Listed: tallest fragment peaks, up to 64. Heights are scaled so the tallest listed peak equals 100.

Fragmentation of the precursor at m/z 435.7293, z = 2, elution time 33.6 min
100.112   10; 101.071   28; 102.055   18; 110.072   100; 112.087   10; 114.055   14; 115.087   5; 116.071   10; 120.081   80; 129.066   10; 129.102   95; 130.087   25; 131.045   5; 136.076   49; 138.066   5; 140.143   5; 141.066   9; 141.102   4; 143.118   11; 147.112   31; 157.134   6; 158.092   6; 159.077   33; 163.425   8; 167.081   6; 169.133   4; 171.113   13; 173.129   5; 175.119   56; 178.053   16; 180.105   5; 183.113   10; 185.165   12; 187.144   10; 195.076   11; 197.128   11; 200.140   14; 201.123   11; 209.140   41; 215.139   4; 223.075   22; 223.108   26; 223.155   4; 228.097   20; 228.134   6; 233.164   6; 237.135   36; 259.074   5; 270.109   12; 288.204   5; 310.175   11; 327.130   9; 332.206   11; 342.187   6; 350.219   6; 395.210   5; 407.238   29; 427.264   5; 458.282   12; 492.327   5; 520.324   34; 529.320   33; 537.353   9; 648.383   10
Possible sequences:
1. HVIGLQM[Oxidation]G, 0.98
Modified residues: oxidation on M7 | Chemical formula: C37H63N11O11S | Precursor error: +1.3 ppm | Intensity explained: 31% | Protein: Transgelin (TAGLN, A0A8D0K2G7) | Location: 211-218 | Taxon: Sus scrofa | Precursor neutral mass: 869.444 Da | Cleavage: one end was not made by the enzyme | Order not shown by the fragments: H1-V2, M7-G8
What each peak is: 223.075 (y2), 237.135 (b2), 350.219 (b3), 407.238 (b4), 520.324 (b5), 648.383 (b6), 159.077 (y2-CH4SO), 332.206 (b3-H2O), 209.140 (a2), 492.327 (a5), 101.071 (imm. Q), 110.072 (imm. H)

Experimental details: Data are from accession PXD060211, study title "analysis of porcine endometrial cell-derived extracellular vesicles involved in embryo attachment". Biological source: Sus scrofa domesticus. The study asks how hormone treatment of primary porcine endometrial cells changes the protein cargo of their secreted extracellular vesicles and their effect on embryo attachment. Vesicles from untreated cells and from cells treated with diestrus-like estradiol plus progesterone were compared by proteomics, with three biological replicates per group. The protease here was trypsin. Instrument | Q Exactive.